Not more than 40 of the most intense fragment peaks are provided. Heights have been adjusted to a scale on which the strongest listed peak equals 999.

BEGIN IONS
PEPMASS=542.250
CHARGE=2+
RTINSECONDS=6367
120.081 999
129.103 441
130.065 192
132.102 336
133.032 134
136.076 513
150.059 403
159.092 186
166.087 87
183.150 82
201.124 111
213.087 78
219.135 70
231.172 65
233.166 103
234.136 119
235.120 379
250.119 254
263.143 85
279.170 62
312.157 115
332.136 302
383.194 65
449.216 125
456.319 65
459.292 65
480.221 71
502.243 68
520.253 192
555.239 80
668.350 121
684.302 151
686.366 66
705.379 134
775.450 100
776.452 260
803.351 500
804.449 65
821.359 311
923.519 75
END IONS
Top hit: HPDVAWDLM
Estimated probability: 99%
Other candidates: -
PTMs: none
Molecular formula: C49H70N12O14S
Explained intensity: 38%
Protein: Rho guanine nucleotide exchange factor 40 (ARHGEF40, Q8TER5)
Location: 523-531
Precursor neutral mass: 1082.485 Da
Residues whose order the peaks leave open: H1-P2, D3-V4, W6-D7
Ions assigned: 150.059 (y1), 263.143 (y2), 235.120 (b2), 449.216 (b4), 520.253 (b5), 821.359 (b7), 332.136 (b3-H2O), 502.243 (b5-H2O), 803.351 (b7-H2O), 312.157 (internal-PDV), 383.194 (internal-PDVA), 684.302 (internal-PDVAWD), 159.092 (immonium W)

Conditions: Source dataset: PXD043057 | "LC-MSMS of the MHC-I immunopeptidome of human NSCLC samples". Sample organism: Homo sapiens. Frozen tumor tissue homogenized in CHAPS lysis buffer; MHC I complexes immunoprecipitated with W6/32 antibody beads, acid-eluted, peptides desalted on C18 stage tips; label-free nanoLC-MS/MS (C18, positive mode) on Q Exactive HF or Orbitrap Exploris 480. Enzyme field: none; sample not digested.